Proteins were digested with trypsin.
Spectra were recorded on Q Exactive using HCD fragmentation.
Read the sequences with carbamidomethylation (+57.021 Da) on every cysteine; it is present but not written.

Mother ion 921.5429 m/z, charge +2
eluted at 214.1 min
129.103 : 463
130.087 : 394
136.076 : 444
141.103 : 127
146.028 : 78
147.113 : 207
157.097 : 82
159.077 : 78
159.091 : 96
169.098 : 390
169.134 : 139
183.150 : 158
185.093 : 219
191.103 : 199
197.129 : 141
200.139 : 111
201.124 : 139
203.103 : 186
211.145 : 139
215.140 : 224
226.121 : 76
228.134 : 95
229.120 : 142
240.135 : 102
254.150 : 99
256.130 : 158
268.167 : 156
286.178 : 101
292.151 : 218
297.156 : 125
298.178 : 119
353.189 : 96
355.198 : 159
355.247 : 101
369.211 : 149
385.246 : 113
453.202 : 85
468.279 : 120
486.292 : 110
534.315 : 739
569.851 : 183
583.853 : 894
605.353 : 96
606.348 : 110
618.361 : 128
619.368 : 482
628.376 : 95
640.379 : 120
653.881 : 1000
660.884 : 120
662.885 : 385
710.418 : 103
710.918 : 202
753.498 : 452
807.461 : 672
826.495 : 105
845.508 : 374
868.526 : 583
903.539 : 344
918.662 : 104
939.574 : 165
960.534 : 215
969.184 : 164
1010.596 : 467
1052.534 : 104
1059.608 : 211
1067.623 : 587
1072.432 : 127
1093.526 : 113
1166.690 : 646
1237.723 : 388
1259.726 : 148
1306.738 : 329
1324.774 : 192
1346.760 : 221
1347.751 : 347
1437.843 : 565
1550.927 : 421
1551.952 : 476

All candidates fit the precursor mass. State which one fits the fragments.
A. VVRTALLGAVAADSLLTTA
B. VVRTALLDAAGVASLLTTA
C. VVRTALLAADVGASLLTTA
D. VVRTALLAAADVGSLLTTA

(B)
Match counts for b and y ions: 12 for A, 19 for B, 15 for C and 12 for D.

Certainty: 99%
Marked peaks:
ion	m/z
internal-GV-28	129.10
internal-GV	157.10
internal-AS	159.08
internal-TT-18	185.09
y_2	191.10
internal-LT-18	197.13
internal-SL	201.12
internal-TT	203.10
internal-LT	215.14
internal-AGV	228.13
internal-LD	229.12
internal-TAL-18	268.17
internal-TAL	286.18
y_3	292.15
b_3	355.25
internal-ASLL	385.25
b_11^2	534.32
b_12^2	583.85
y_6	605.35
b_13^2	619.37
b_14-18^2	653.88
b_14^2	662.89
b_15-18^2	710.42
b_15-17^2	710.92
b_7	753.50
b_17^2	826.50
b_8	868.53
b_9	939.57
b_10	1010.60
b_11	1067.62
b_12	1166.69
b_13	1237.72
b_14-18	1306.74
b_14	1324.77
b_15	1437.84
b_16	1550.93